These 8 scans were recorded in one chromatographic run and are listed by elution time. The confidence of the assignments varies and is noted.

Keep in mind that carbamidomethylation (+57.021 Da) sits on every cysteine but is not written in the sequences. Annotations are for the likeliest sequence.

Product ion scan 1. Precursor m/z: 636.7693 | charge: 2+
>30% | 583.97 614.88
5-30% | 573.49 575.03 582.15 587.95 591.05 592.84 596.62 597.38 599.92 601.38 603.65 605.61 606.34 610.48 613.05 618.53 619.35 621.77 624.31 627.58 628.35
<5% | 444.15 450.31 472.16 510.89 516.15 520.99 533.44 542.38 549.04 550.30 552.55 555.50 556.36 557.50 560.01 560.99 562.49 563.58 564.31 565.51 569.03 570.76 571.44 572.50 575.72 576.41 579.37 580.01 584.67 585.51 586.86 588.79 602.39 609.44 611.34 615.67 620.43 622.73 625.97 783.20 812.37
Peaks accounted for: precursor-H2O++ = 627.58 | y6 = 619.35 | y6-H2O = 601.38 | b4 = 472.16 | y6 isotope = 620.43
Sequence: DKLDETGNSLK and an iron(III) ion in place of three protons (+52.911 Da), position not fixed by the fragments - speculative, 35%; alternatively other - fair, 65%

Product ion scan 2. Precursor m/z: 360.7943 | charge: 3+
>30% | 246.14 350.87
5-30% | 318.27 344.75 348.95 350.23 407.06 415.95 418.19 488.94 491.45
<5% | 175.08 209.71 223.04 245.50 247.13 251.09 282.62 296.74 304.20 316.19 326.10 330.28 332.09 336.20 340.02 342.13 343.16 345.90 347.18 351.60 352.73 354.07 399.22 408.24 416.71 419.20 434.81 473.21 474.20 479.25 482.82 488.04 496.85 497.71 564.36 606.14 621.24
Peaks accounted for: no ion series assigned
Sequence: unknown

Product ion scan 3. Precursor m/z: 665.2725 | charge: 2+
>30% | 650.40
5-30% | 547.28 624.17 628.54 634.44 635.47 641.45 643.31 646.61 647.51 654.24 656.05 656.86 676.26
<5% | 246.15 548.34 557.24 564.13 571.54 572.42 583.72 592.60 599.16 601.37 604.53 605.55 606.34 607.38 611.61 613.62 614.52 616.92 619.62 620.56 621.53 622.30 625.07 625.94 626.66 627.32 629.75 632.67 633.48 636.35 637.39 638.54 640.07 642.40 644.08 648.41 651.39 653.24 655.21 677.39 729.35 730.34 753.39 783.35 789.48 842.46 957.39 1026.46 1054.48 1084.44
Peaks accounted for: precursor-H2O++ = 656.05 | y6 = 676.26 | b6 = 654.24 | y5 = 547.28 | y6 isotope = 677.39 | b7 = 783.35 | y2 = 246.15 | y7 = 789.48 | b10 = 1084.44 | y5 isotope = 548.34
Sequence: SVVSDLEADDVK with an iron(III) ion in place of three protons (+52.911 Da) (unlocalised) - good, 90%

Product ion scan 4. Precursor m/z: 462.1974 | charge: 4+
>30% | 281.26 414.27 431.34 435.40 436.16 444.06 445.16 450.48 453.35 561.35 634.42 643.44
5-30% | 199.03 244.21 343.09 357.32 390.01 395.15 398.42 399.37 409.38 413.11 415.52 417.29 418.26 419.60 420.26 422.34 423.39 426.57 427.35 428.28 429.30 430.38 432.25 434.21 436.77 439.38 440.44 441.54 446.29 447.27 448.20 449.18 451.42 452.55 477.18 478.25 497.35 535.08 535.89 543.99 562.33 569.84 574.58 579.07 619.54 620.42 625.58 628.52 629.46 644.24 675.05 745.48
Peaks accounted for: y4 = 414.27 | b12++ = 643.44 | y5 = 561.35 | b12-H2O++ = 634.42 | y5++ = 281.26 | b11-H2O++ = 569.84 | y12++ = 675.05 | y10++ = 574.58 | b11++ = 579.07 | b14++ = 745.48 | y2 = 244.21 | b8++ = 434.21 | y5 isotope = 562.33 | b2 = 199.03 | b4 = 399.37 | y3 = 357.32
Sequence: VVEAVNSDSDSEFGIPK plus an iron(III) ion in place of three protons (+52.911 Da), site not determined - tentative, 40%; alternatively other - tentative, 60%

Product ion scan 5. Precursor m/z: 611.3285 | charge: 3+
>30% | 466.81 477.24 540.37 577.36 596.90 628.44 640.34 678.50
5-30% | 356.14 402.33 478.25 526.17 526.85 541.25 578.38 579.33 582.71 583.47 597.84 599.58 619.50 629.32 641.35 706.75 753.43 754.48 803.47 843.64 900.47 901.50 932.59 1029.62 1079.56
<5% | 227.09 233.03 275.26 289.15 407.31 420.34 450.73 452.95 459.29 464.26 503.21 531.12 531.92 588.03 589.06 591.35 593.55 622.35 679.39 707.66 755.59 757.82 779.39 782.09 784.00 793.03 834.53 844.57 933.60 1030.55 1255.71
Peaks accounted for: y11++ = 628.44 | b9++ = 540.37 | b10++ = 596.90 | b5 = 577.36 | y6 = 640.34 | b8++ = 466.81 | b11++ = 678.50 | y5 = 477.24 | y7 = 753.43 | b5 isotope = 578.38 | y8 = 900.47 | y6 isotope = 641.35 | y11-H2O++ = 619.50 | y7 isotope = 754.48 | y8 isotope = 901.50 | b7++ or y4-H2O = 402.33 | y9 = 1029.62 | b15++ = 843.64 | b8 = 932.59 | y5 isotope = 478.25 | b9 = 1079.56 | b7 = 803.47 | y9 isotope = 1030.55 | y11 = 1255.71 | y4 = 420.34 | b5++ = 289.15 | y6-H2O = 622.35 | b14++ = 793.03 | b8 isotope = 933.60 | b3 = 407.31 | b4 = 464.26 | y14++ = 782.09 | y8++ = 450.73 | y5-H2O = 459.29
Sequence: RLHGLPEQ[Deamidated]FLYGTATK - firm, 99%
Calculated mass: 1830.9628 Da
Mass error: +0.5 ppm
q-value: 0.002
Order not fixed by the main ion series: R1-L2, P6-E7, T13-A14

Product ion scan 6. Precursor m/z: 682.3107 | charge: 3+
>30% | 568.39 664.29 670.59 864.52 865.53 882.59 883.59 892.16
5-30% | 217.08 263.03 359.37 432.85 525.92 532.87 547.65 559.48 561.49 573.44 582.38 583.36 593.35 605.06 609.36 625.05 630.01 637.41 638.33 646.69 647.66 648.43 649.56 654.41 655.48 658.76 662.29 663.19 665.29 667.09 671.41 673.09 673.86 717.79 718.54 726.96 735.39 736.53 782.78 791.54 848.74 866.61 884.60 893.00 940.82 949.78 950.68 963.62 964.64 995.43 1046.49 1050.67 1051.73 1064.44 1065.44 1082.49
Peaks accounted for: y8-H2O or b16++ = 864.52 | y17++ = 892.16 | y8 = 882.59 | y8 isotope = 883.59 | y7 = 735.39 | b11++ = 582.38 | y6 = 648.43 | b10 = 1064.44 | y14++ = 726.96 | b11-H2O++ = 573.44 | b10++ = 532.87 | y16++ = 848.74 | y10++ = 525.92 | y18++ or b18++ = 949.78 | y15++ or b15++ = 791.54 | b2 = 263.03 | y10 = 1050.67 | b10 isotope = 1065.44 | y12++ = 605.06 | y13++ = 662.29 | y11++ = 561.49 | b9 = 995.43 | y7 isotope = 736.53 | y10 isotope = 1051.73 | b5 = 593.35
Sequence: FDSNEEDSAS[Dehydrated]VFSPSFGLK - fair, 70%; alternatively FDSNEEDSASVFS[Dehydrated]PSFGLK - speculative, 5%; alternatively other - speculative, 25%
The site of the modification is ambiguous.

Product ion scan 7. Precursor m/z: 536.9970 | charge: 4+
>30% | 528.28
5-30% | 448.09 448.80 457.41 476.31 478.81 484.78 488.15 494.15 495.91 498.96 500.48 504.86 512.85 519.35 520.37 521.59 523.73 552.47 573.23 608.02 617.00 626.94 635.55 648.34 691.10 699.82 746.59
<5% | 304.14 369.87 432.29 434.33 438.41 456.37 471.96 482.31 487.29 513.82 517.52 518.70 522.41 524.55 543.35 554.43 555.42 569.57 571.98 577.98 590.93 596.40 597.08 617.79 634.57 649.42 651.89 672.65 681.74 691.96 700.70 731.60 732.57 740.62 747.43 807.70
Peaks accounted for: y4 = 519.35 | b9-H2O++ = 512.85 | b12-H2O++ = 691.10 | y10++ = 617.00 | y9++ = 552.47 | y5 = 648.34 | y8++ = 495.91 | b11-H2O++ = 626.94 | y4 isotope = 520.37 | b7 = 746.59 | y5 isotope = 649.42 | y3 = 432.29
Sequence: EDLAAFVEELDKVESQER with a calcium ion in place of two protons (+37.947 Da); the site is not settled - good, 90%

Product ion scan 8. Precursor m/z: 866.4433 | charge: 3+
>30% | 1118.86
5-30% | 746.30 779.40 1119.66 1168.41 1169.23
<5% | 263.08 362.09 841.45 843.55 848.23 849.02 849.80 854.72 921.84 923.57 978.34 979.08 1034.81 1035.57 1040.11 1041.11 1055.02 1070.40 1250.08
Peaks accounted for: y20++ = 1118.86 | y20+++ or y13-H2O++ = 746.30 | y21++ = 1168.41 | y21+++ = 779.40 | y17++ = 978.34 | y16++ = 921.84 | y15++ = 848.23 | b3 = 362.09 | y18++ = 1034.81 | b2 = 263.08 | b19++ = 1040.11
Sequence: VYVPALIFGQLLT[Dehydrated]SSNYDDDEKK - speculative, 10%; alternatively VYVPALIFGQLLTSS[Dehydrated]NYDDDEKK - speculative, 5%; alternatively VYVPALIFGQLLTS[Dehydrated]SNYDDDEKK - speculative, 5%; alternatively VYVPALIFGQLLTSSNYD[Dehydrated]DDEKK - speculative, 5%; alternatively other - fair, 75%
The site of the modification is ambiguous.

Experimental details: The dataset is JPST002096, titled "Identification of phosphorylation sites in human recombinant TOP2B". Derived from Homo sapiens. In vitro kinase assay, SDS-PAGE, TOP2B band excised; in-gel reduction (TCEP), alkylation (iodoacetamide), trypsin digestion; nano C18 LC, 60 min gradient; LTQ-Orbitrap Velos Pro, positive mode, top-10 data-dependent CID; Mascot phosphosite search. Sample details: strain: HEK293 (protein source); material: recombinant deubiquitinated TOP2B protein, gel band; treatment: ERK2 kinase; method: nano C18 LC-MS/MS, LTQ-Orbitrap Velos Pro, CID top-10. Cleavage enzyme: trypsin. The fragmentation method was CID. Fragment tolerance: 0.5 m/z.